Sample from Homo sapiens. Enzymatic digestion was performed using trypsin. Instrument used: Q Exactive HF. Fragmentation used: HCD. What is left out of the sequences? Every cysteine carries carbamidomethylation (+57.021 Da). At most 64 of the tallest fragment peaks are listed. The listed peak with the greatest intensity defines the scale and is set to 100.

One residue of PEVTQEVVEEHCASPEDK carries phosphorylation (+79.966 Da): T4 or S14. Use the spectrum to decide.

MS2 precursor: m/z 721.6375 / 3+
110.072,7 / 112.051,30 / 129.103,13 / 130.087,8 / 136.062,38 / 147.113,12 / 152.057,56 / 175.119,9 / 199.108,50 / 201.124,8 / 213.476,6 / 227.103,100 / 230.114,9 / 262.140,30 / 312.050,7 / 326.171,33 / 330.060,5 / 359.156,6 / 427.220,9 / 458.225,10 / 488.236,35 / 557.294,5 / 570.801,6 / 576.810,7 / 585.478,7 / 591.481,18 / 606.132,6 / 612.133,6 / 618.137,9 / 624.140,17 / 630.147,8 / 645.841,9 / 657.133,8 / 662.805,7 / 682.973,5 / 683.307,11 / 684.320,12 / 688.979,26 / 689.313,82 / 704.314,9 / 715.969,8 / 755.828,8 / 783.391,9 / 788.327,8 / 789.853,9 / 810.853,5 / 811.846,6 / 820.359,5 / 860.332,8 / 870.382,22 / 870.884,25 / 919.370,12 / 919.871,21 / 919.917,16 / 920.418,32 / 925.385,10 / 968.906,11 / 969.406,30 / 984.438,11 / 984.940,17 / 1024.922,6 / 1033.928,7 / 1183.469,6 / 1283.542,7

The modification sits at S14, so the peptide is PEVTQEVVEEHCAS[+79.9663]PEDK. The ions b4 at 427.220, b6 at 684.320 and b7 at 783.391 fit S14 and not T4.

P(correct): 99%
Fragment assignments: immonium H (110.072); y1-18 (129.103); y1-17 (130.087); y1 (147.113); a2 (199.108); internal-VT (201.124); b2 (227.103); internal-TQ (230.114); y2 (262.140); b3 (326.171); internal-TQE (359.156); b4 (427.220); internal-EVTQ (458.225); y4 (488.236); b6 (684.320); parent-98^3 (688.979); y13-98^2 (755.828); b7 (783.391); y7-98 (788.327); y14-17^2 (860.332); y15-98^2 (870.382); y15-98^2+i (870.884); y15^2 (919.370); y15^2+i (919.871); y16-98^2 (919.917); y16-98^2+i (920.418); y8-98 (925.385); y16^2 (968.906); y17-98^2 (984.438); y17-98^2+i (984.940); y17-17^2 (1024.922); y10-98 (1183.469)